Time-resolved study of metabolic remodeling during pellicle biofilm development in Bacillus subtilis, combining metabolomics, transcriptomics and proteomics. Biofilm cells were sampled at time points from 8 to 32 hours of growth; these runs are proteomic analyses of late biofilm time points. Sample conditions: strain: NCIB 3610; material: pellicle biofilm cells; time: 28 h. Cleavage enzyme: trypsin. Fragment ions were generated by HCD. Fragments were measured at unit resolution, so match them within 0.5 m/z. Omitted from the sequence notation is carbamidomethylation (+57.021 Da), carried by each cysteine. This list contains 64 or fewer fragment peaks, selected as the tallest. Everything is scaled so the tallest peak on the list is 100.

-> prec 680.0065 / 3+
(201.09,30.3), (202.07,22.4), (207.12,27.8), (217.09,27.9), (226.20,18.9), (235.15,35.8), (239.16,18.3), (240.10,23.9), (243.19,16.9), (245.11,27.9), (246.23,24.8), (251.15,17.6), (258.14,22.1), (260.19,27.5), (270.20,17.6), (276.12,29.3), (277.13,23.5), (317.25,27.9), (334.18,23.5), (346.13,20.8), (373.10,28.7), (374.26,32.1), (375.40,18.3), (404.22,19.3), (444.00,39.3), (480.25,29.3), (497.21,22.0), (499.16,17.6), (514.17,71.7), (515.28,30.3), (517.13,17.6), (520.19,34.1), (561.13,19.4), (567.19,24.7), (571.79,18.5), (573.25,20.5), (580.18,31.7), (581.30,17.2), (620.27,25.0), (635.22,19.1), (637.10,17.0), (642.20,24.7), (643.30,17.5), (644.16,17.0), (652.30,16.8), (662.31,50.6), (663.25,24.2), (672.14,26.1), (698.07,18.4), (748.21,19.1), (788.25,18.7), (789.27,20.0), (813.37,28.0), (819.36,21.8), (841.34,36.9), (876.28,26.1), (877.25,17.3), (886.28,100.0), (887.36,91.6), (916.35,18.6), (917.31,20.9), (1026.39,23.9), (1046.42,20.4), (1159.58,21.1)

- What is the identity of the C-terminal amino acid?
  Arginine, R.

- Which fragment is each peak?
  y4 (514.17); y5 +Q (642.20); y6 +F (789.27); y7 +P (886.28); y7²⁺ (444.00); y13²⁺ (841.34); b5 (620.27); b6 +Q (748.21); b7 +Q (876.28); y4-NH3 (497.21); y4 iso1 (515.28); b7 iso1 (877.25)

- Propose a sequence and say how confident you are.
  KTQDFQQFEPFQPIER (confidence 99%)

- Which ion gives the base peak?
  m/z 886.28, ion y7, the last 7 residues (PFQPIER), charge 1+.

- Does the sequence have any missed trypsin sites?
  Yes, 1: after K1.

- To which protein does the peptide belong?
  Uncharacterized protein YqjN (yqjN, P54551), residues 331 to 346.